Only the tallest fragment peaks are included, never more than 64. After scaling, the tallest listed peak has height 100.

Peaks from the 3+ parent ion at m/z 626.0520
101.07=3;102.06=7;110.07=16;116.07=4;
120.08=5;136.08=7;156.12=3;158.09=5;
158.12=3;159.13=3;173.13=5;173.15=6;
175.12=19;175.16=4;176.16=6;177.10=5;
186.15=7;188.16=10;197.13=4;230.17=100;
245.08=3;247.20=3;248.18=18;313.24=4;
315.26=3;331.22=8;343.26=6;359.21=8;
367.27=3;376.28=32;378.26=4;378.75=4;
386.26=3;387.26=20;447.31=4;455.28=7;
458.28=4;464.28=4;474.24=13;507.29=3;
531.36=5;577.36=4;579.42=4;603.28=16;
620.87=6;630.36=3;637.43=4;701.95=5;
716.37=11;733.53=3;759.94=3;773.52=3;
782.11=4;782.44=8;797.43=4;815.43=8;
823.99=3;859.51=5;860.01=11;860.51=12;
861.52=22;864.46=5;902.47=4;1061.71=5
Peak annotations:
  376.28 y1 +K[+229.1629]
  733.53 y2 +K[+229.1629]
  367.27 y2^2+
  1061.71 y5 +SLQ
  531.36 y5^2+
  637.43 y7^2+ +LV
  701.95 y8^2+ +E
  359.21 b1 +[+229.1629]-E
  474.24 b2 +D
  603.28 b3 +E
  716.37 b4 +L
  815.43 b5 +V
  902.47 b6 +S
  797.43 b5-H2O
  331.22 a1
  101.07 Imm-Q
  102.06 Imm-E
  230.17 whole tag
Suggested sequence: [+229.1629]-EDELVSLQK[+229.1629]K[+229.1629] (confidence 0.99)
Chemical formula: C75[13C]12H149N16[15N]3O25
Precursor error: +3.0 ppm
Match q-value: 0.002
Taxon: Mus musculus
Observed mass: 1875.134 Da

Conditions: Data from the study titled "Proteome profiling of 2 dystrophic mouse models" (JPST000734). The sample comes from Mus musculus. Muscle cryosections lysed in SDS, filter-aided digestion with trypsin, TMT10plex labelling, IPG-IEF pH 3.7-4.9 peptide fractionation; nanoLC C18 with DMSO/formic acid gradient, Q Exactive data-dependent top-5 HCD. Recorded for this sample: strain: C57BL/6 background; material: tibialis anterior muscle; health: mixed: healthy and Duchenne muscular dystrophy models; time: 16 weeks of age; multiplexed genotypes: wild type, mdx, mdx52 (3 mice each); fraction: IEF fraction 61. Digestion was done with trypsin. Which instrument and fragmentation? Q Exactive and HCD.